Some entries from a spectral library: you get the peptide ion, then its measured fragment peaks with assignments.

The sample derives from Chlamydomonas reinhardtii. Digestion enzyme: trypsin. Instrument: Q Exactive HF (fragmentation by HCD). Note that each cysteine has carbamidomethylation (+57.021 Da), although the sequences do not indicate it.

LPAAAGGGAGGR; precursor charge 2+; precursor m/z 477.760
110.072	5	?
115.087	9	?
120.081	32	?
126.055	6	?
129.102	77	?
129.112	4	immonium R
130.086	17	?
136.076	7	?
141.102	45	?
143.081	11	?
147.102	55	?
147.113	67	?
157.134	15	?
158.093	8	y1-NH3+
169.097	70	?
175.119	20	y1+
183.066	4	?
183.149	37	a2+
184.109	4	?
185.129	17	?
191.118	24	?
201.076	9	?
209.093	11	?
211.144	45	b2+
219.087	10	?
219.113	66	?
226.119	19	?
240.134	65	internal-PAA
242.187	8	?
244.129	8	?
249.133	4	?
260.197	62	?
264.171	4	b3-H2O+
272.136	5	y3-NH3+
276.171	11	?
282.181	22	b3+
283.178	13	?
287.175	5	?
289.163	4	y3+
291.144	11	?
294.181	78	?
311.171	27	internal-PAAA
317.160	5	?
325.224	10	a4+
332.196	10	?
353.218	12	b4+
377.683	4	?
389.182	4	?
396.260	6	?
407.196	5	?
407.266	12	?
417.222	8	y5+
421.217	68	y11++
448.235	7	?
474.240	17	y6+
514.238	5	y7-NH3+
531.264	97	y7+
549.280	23	?
602.301	84	y8+
673.338	88	y9+
712.345	33	?
744.374	100	y10+
744.511	4	?
841.423	19	y11+
Confidence in the match: high

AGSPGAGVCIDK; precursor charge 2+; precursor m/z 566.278
101.071	5	a2+
127.087	8	internal-PG-CO
129.066	14	b2+
129.102	15	y1-H2O+
130.086	12	y1-NH3+
133.043	3	immonium C(cam)
139.087	6	?
145.061	5	internal-GS
147.113	23	y1+
155.081	30	internal-PG
157.097	14	internal-GV
157.134	6	?
167.081	8	internal-SP-H2O
170.092	6	?
171.076	13	?
172.108	3	?
175.119	11	?
185.092	7	internal-SP
185.128	3	?
188.103	6	a3+
198.087	5	b3-H2O+
211.119	9	?
216.098	15	b3+
224.103	28	internal-GSP-H2O
226.119	15	internal-PGA
228.144	5	?
242.113	7	internal-GSP
244.129	3	y2-H2O+
246.126	5	?
260.106	5	internal-VC
262.140	28	y2+
283.141	9	internal-PGAG
285.155	3	a4+
295.140	3	b4-H2O+
313.150	5	b4+
317.128	7	internal-GVC
352.161	5	b5-H2O+
354.213	7	?
375.223	10	y3+
382.207	7	internal-PGAGV
388.165	3	internal-AGVC
389.147	9	internal-CID
403.745	3	?
449.726	3	y9-H2O++
458.731	100	y9++
493.240	8	y10-H2O++
496.298	3	?
498.340	12	?
508.311	4	?
517.317	35	?
526.322	17	?
535.254	22	y4+
536.289	10	?
542.243	8	?
543.237	4	?
634.324	5	y5+
689.320	3	?
691.345	30	y6+
762.379	32	y7+
770.352	11	?
788.362	3	?
806.493	3	?
819.403	73	y8+
916.450	23	y9+
Confidence in the match: high